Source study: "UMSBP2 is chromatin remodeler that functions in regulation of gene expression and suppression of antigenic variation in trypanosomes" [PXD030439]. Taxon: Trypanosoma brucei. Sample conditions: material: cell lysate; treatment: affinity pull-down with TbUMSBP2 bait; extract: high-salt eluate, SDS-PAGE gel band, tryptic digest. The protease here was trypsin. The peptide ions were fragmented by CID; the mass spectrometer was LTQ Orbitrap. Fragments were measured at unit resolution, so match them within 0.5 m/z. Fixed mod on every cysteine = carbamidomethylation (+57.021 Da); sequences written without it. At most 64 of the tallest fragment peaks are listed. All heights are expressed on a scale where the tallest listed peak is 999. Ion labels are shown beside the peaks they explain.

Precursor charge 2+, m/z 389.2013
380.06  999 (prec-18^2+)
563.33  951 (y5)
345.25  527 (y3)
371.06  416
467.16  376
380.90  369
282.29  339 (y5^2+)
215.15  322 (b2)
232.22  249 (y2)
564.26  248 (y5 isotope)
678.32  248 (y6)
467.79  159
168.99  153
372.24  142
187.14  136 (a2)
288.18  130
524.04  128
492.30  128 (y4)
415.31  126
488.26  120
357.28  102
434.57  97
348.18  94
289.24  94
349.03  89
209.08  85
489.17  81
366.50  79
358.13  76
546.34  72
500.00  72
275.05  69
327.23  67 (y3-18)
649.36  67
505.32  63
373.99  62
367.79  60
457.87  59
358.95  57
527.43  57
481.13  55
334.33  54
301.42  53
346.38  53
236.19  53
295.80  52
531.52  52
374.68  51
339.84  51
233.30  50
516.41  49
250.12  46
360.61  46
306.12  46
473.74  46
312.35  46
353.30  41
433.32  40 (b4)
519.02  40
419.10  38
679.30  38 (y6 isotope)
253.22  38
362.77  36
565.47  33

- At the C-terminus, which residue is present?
  R (arginine).

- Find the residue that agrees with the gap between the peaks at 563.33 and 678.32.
  The observed gap, 114.99, agrees with the residue mass of aspartate (D), 115.03.

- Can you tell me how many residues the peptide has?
  Residues: 7.

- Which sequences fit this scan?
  {"VDAM(ox)LGR": "95%"}

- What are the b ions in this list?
  b2 and b4.

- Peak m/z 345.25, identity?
  m/z 345.25 is identified as y3, representing the last 3 residues (LGR), charge 1+.

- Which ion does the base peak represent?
  The peak at m/z 380.06 belongs to prec-18^2+, i.e. the whole peptide after loss of water.